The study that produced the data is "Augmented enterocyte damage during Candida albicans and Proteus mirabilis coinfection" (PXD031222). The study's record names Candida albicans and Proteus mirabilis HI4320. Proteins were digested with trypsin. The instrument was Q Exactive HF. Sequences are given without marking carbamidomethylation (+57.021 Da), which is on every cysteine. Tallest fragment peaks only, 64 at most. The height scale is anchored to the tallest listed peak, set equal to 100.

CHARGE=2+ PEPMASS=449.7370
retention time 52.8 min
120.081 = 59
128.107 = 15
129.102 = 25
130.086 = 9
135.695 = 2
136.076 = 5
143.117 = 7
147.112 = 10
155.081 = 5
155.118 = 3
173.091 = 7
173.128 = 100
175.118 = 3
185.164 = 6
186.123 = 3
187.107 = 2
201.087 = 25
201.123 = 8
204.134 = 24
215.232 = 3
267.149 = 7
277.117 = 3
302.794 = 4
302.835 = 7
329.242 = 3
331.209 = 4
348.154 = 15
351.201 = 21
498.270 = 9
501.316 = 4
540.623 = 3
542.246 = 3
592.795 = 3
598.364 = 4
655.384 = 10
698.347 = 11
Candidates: {"TVAEFFGK": "very high"}
Theoretical neutral mass: 897.4596 Da; Matched intensity: 77%; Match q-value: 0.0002; From protein: Chaperone protein DnaK (dnaK, B4F2V5); Species: Proteus mirabilis; Measured neutral mass: 897.459 Da; Residues the ladder does not order: T1-V2, A3-E4
Peaks accounted for: {"120.081": "immonium F", "129.102": "y1-H2O", "130.086": "y1-NH3", "147.112": "y1", "173.091": "int AE-CO", "173.128": "a2", "186.123": "y2-H2O", "187.107": "y2-NH3", "201.087": "int AE", "201.123": "b2", "204.134": "y2", "277.117": "int EF", "348.154": "int AEF", "351.201": "y3", "498.270": "y4", "698.347": "y6"}